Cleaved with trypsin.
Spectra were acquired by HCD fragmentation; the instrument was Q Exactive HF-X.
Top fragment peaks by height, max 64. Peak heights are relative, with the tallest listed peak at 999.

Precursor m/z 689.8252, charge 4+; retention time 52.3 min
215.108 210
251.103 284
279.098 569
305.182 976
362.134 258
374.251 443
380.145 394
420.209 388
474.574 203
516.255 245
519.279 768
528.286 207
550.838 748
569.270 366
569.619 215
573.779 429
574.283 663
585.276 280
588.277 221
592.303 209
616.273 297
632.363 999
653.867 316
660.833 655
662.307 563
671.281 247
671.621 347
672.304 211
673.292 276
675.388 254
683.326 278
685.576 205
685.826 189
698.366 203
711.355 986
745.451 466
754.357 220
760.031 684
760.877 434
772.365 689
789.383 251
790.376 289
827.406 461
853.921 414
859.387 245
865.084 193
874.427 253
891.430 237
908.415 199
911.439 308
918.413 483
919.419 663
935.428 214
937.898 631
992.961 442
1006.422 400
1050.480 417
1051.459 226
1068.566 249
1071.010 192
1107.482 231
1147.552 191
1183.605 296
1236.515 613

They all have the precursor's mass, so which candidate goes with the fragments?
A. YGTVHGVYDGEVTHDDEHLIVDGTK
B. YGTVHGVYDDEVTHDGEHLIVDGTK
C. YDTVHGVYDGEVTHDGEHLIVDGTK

C; YDTVHGVYDGEVTHDGEHLIVDGTK.

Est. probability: 0.99
Peak identities: a2 (251.103), b2 (279.098), y3 (305.182), b3-H2O (362.134), b3 (380.145), y4 (420.209), y13+++ (474.574), y5 (519.279), y16+++ (569.619), a5 (588.277), y11++ (592.303), b5 (616.273), y6 (632.363), y12++ (660.833), y18+++ (662.307), b18+++ (671.281), b18+++ iso1 (671.621), b6 (673.292), precursor-NH3++++ (685.576), precursor-NH3++++ iso1 (685.826), y13++ (711.355), y7 (745.451), b7-H2O (754.357), y21+++ (760.031), b7 (772.365), y16++ (853.921), y24+++ (865.084), y17++ (911.439), b8 (935.428), b17++ (937.898), y18++ (992.961), b18++ (1006.422), y10 (1068.566), y20++ (1071.010), b10 (1107.482), y11 (1183.605), b11 (1236.515)